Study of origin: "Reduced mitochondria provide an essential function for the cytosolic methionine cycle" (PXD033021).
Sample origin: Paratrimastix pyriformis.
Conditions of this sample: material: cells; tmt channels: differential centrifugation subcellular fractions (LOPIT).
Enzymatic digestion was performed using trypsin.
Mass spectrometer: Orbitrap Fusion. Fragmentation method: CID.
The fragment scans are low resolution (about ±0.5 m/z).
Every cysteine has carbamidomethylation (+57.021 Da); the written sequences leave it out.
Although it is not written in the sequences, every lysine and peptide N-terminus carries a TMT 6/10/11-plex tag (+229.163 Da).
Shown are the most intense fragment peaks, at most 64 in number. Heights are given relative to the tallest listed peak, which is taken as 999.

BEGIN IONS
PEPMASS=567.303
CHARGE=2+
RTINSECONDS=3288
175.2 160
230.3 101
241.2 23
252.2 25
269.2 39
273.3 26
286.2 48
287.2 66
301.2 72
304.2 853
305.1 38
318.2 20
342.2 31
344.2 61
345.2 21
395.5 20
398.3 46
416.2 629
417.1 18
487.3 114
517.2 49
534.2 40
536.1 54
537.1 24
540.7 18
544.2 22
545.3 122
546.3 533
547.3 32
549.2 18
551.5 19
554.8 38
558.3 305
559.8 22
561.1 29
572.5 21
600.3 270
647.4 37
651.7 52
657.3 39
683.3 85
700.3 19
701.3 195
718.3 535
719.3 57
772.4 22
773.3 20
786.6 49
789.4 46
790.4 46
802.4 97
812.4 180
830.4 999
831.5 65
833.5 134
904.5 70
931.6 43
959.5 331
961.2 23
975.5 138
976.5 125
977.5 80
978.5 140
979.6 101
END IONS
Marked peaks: 175.2 y1, 304.2 y2, 534.2 y4, 647.4 y5, 718.3 y6, 833.5 y7, 301.2 b1, 416.2 b2, 487.3 b3, 600.3 b4, 830.4 b6, 959.5 b7, 286.2 y2-H2O, 287.2 y2-NH3, 517.2 y4-NH3, 398.3 b2-H2O, 683.3 b5-H2O, 812.4 b6-H2O, 273.3 a1, 802.4 a6, 701.3 b5 or y6-NH3, 558.3 p-H2O^2, 417.1 b2 iso1, 719.3 y6 iso1, 831.5 b6 iso1
Top hit: ADALTEER (confidence 99%)
Mods: only the fixed ones
Molecular formula: C44[13C]4H81N12[15N]O18
Intensity explained: 70%
Cleavages seen: 6 of 7
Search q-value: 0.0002
Taxon: Paratrimastix pyriformis